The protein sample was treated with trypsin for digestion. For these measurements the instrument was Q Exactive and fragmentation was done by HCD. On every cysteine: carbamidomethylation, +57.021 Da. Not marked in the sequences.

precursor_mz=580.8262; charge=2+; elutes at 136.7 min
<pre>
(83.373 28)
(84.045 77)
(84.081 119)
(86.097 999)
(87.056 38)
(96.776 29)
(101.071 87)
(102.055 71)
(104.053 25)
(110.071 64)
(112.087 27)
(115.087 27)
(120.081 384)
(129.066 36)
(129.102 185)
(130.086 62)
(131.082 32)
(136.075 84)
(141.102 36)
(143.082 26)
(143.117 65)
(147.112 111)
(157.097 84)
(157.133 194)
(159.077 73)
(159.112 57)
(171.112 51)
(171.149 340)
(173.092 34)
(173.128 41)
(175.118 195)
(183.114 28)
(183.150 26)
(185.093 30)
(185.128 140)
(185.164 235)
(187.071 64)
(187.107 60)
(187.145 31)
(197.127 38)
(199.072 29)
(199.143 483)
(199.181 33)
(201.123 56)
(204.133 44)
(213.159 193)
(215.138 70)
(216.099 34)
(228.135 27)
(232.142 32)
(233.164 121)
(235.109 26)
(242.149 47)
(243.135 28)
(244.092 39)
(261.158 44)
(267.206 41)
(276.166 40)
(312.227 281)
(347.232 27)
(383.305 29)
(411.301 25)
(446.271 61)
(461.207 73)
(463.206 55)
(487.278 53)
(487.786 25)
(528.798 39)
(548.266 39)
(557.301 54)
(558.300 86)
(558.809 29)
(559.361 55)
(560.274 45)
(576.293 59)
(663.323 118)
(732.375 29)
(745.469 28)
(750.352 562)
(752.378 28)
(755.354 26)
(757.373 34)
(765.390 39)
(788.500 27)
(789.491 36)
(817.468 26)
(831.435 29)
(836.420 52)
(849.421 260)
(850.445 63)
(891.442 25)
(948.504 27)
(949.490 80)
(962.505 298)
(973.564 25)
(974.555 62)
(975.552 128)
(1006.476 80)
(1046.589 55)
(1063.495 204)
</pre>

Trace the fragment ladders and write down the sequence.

The precursor at m/z 580.8262, charge 2+, has a neutral mass of 1159.638 Da.

y ions read from the C-terminal end; the starting point is water plus a proton (19.018):
y1 175.118: +156.100 = R
y2 232.142: +57.024 = G
y4 463.206: +231.064 = a mass that would fit A + C(+57.02)
y5 576.293: +113.087 = L/I
y6 663.323: +87.030 = S
y7 750.352: +87.029 = S
y8 849.421: +99.069 = V
y9 962.505: +113.084 = L/I
Going from the last y ion to the whole peptide (MH+): 198.14 = possibly V + V

b series, reading in from the N-terminus, initial value a proton (1.007):
b2 199.143: +198.136 = possibly V + V
b3 312.227: +113.084 = L/I

The steps fix {198.136}LVSSL{231.064}GR, where a mass stands for residues that they leave open. Read L as L or I.

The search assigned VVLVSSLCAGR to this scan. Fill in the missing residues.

198.136 Da is VV, whose residues add up to 198.137.
231.064 Da is C(cam)A, whose residues add up to 231.068.
Peptide mass: 1159.638 Da (calculated).

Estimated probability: 0.99
What each peak is:
* 86.097 = imm(L/I)
* 101.071 = int. AG-CO
* 112.087 = imm(R-NH3)
* 129.066 = int. AG
* 159.112 = int. VS-CO
* 171.149 = a2
* 173.128 = int. SL-CO
* 175.118 = y1
* 183.114 = int. SL-H2O
* 185.164 = int. VL-CO
* 187.107 = int. VS
* 199.143 = b2
* 201.123 = int. SL
* 213.159 = int. VL
* 232.142 = y2
* 312.227 = b3
* 463.206 = y4
* 576.293 = y5
* 663.323 = y6
* 750.352 = y7
* 849.421 = y8
* 962.505 = y9